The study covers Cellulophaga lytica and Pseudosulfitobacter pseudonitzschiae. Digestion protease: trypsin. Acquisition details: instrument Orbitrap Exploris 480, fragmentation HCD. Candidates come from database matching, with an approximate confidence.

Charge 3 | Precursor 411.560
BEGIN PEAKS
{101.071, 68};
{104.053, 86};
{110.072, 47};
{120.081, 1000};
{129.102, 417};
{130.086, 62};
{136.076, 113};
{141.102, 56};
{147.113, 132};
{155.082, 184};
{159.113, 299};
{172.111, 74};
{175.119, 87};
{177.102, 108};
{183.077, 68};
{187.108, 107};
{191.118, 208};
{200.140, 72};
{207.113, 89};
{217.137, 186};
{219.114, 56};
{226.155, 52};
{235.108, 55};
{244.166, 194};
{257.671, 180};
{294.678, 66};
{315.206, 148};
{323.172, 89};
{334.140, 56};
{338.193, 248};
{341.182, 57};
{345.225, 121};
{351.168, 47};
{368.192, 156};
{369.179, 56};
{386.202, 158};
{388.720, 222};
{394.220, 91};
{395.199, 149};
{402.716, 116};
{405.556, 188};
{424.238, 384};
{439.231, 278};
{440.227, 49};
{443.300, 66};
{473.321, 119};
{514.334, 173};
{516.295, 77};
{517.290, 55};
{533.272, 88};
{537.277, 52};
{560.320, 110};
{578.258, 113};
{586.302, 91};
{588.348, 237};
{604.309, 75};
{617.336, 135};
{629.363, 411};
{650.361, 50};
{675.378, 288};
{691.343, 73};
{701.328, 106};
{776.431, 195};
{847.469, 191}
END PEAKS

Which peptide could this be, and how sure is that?
- QASVAFDAKAPK	secure

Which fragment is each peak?
a1 (101.071) | Imm-F (120.081) | y1-H2O (129.102) | y1-NH3 (130.086) | y1 (147.113) | internal SV-CO (159.113) | a2 (172.111) | b2-NH3 (183.077) | internal SV (187.108) | internal AF-CO (191.118) | internal AK (200.140) | internal AF (219.114) | y2-H2O (226.155) | y2 (244.166) | y5 2+ (257.671) | y3 (315.206) | internal AFD (334.140) | b4-H2O (368.192) | b4-NH3 (369.179) | b4 (386.202) | y7 2+ (388.720) | precursor-H2O 3+ (405.556) | y8 2+ (424.238) | b5-H2O (439.231) | y4 (443.300) | y5 (514.334) | y10 2+ (517.290) | b6-H2O (586.302) | b6 (604.309) | y6 (629.363) | b7-H2O (701.328) | y7 (776.431) | y8 (847.469)